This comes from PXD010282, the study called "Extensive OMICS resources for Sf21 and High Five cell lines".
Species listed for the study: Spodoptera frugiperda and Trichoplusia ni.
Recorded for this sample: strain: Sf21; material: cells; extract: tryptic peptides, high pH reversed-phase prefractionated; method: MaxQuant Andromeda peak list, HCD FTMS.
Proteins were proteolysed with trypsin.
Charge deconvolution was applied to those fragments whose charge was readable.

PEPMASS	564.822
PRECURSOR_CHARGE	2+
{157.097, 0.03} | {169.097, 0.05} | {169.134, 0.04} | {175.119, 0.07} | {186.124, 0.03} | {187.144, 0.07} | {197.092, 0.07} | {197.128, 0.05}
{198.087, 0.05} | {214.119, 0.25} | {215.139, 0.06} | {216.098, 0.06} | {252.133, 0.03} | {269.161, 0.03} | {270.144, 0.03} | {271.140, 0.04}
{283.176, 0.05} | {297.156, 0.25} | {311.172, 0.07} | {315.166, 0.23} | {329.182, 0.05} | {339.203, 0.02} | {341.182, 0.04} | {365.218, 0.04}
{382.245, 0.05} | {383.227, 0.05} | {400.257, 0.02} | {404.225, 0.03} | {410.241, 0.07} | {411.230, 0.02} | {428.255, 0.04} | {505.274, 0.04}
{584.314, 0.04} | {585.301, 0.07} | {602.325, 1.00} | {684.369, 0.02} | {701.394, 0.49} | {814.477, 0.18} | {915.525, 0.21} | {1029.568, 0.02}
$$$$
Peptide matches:
1. VNTIVPTAASR: confident
Molecular formula: C48H85N15O16
Calculated monoisotopic mass: 1127.6299 Da
Share of listed intensity explained: 89%
Bonds covered: 8 of 10
Neutral mass: 1127.629 Da
Annotation:
ion	m/z
y6+	602.33
y7+	701.39
b2+	214.12
b3-H2O+	297.16
b3+	315.17
y9+	915.53
y8+	814.48
y1+	175.12
b4-H2O+	410.24
b2-NH3+	197.09
internal TI-CO	187.14
internal NTI-H2O	311.17
y6-NH3+	585.30
internal NT	216.10
internal TI	215.14
internal NTI	329.18
internal VP	197.13
internal NT-H2O	198.09
internal PTAA	341.18
y6-H2O+	584.31
y5+	505.27
internal VP-CO	169.13
internal PTA-H2O	252.13
internal PTA	270.14
a2+	186.12
y4+	404.23
y7-NH3+	684.37
y10+	1029.57